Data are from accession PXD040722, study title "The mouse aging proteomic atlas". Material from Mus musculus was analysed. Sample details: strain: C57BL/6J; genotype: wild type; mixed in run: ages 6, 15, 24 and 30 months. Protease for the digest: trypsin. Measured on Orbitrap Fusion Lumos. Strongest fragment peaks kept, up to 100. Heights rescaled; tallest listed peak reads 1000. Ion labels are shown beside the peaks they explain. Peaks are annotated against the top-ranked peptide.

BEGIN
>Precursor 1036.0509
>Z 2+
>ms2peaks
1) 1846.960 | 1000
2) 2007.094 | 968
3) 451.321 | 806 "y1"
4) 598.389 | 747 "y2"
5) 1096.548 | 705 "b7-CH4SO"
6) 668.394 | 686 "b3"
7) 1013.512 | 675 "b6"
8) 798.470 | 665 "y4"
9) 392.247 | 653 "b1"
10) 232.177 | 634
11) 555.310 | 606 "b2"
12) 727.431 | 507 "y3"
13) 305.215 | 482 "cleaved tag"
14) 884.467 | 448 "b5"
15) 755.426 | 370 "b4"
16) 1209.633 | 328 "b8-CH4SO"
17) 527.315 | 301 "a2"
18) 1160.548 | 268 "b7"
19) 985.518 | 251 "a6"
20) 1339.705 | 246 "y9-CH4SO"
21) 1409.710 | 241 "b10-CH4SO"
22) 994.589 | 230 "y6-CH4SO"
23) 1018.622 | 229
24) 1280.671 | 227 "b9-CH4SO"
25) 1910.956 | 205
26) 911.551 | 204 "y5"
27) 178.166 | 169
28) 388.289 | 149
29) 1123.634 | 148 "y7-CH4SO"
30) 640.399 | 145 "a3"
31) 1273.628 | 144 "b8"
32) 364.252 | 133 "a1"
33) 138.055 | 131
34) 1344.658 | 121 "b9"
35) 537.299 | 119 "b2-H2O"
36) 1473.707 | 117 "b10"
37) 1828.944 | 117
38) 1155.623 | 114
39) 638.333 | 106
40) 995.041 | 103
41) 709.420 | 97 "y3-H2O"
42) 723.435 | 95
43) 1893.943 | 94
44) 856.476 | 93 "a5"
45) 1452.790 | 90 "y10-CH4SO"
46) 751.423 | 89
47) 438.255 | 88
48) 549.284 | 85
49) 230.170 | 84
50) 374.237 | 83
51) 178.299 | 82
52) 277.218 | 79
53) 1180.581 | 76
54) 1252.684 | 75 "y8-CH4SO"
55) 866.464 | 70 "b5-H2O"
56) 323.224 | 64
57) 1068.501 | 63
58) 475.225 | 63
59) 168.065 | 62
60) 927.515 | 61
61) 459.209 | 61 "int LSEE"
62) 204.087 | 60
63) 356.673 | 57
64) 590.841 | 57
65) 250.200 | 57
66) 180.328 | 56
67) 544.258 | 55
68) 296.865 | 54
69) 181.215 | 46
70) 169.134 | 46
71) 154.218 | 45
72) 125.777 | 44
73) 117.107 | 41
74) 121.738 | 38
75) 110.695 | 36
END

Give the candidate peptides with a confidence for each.
[TMTpro]-SYLSEEM[Oxidation]IAEFK[TMTpro]
Conf.: 0.99

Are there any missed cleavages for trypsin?
Missed sites: 0.